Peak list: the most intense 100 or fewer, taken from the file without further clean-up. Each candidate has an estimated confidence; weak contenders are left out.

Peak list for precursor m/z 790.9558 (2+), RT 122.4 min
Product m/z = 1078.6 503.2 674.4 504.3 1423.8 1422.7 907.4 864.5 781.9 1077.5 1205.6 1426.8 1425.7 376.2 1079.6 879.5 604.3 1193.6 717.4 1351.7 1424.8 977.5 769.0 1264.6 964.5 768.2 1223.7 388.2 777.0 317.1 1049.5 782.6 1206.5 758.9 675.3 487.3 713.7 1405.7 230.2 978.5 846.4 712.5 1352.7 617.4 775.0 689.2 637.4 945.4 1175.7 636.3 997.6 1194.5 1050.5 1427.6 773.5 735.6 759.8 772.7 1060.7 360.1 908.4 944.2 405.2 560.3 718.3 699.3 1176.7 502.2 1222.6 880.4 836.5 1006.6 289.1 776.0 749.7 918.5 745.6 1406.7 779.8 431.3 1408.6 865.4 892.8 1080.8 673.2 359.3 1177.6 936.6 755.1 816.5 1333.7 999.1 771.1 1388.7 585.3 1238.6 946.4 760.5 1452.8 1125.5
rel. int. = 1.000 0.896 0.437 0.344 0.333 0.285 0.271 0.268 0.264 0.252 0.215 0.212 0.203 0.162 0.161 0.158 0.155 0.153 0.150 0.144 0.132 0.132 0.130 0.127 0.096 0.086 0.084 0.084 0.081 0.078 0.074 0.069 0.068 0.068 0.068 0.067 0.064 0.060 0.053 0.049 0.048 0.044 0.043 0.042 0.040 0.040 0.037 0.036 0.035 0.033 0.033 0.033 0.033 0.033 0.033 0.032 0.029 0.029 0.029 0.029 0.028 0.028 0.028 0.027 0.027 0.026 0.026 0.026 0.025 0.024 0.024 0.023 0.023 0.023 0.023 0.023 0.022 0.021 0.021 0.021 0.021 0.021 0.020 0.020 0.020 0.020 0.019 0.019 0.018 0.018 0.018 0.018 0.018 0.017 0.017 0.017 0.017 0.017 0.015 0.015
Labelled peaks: 289.1 a1 | 317.1 b1 | 360.1 a2 | 376.2 y1 | 388.2 b2 | 487.3 y2-NH3 | 503.2 b3 | 604.3 b4 | 617.4 y3 | 674.4 y4 | 675.3 y4 isotope | 699.3 b5-H2O | 717.4 b5 | 718.3 b5 isotope | 781.9 p-H2O(2+) | 846.4 y5-H2O | 864.5 y5 | 865.4 y5 isotope | 907.4 b6 | 908.4 b6 isotope | 964.5 b7 | 977.5 y6 | 978.5 y6 isotope | 1060.7 y7-H2O | 1077.5 b8 | 1078.6 y7 | 1079.6 y7 isotope | 1175.7 y8-H2O | 1193.6 y8 | 1194.5 y8 isotope | 1205.6 b9 | 1206.5 b9 isotope | 1264.6 y9
Putative peptide: [TMT6plex]-SADTLW[Trp->Kynurenin]GIQK[TMT6plex] (very likely, 90%)
Calculated mass: 1579.8976 Da | Precursor mass error: -0.3 ppm | Intensity explained: 59% | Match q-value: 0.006 | Species: Mus musculus | Measured neutral mass: 1579.897 Da | Order not shown by the fragments: none

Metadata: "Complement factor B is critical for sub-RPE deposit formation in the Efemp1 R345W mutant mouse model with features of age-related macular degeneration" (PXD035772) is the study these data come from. The sample was obtained from Mus musculus. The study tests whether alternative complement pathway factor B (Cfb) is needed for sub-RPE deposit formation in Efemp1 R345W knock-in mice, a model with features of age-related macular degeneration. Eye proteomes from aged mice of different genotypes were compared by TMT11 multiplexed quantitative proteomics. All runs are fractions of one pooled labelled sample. Proteolysis was carried out with trypsin. The mass spectrometer used was Orbitrap Fusion Lumos, with CID as the fragmentation method. Fragments were measured at unit resolution, so match them within 0.5 m/z.